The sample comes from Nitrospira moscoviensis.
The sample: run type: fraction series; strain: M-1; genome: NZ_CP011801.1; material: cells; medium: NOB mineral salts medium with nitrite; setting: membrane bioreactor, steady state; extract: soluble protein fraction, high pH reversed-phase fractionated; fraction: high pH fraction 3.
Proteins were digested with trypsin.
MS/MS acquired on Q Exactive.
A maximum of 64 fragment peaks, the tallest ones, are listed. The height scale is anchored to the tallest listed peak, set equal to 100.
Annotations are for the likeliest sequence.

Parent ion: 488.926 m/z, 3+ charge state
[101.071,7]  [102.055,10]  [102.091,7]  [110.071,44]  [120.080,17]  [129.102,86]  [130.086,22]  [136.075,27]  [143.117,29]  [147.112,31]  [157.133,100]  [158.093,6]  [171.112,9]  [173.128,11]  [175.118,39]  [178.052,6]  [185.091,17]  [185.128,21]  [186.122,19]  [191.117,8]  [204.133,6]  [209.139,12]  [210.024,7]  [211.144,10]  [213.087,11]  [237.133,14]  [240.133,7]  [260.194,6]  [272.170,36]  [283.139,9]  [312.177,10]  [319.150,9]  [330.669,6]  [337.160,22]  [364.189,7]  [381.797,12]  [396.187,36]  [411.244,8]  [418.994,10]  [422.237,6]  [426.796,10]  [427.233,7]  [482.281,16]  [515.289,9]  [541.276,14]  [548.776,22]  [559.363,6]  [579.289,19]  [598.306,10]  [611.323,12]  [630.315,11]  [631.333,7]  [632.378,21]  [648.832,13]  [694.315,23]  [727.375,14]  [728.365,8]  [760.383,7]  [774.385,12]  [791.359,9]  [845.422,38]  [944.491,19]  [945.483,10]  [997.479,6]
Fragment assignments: y1 at 175.118 | y2 at 312.177 | y3 at 411.244 | y4 at 482.281 | y5 at 611.323 | y6 at 774.385 | y7 at 845.422 | y8 at 944.491 | y9++ at 541.276 | b2 at 185.128 | y1-NH3 at 158.093 | a2 at 157.133 | int(AQH) at 337.160 | imm(Q) at 101.071 | imm(E) at 102.055 | imm(H) at 110.071 | imm(Y) at 136.075
Plausible peptides:
- AIAQHVAYEAVHR 0.99
Modified residues: none; Molecular formula: C65H101N21O18; Calculated mass: 1463.7633 Da; Share of listed intensity explained: 37%; Cleavages seen: 10 of 12; Organism: Nitrospira moscoviensis; Order not shown by the fragments: A1-I2, A3-Q4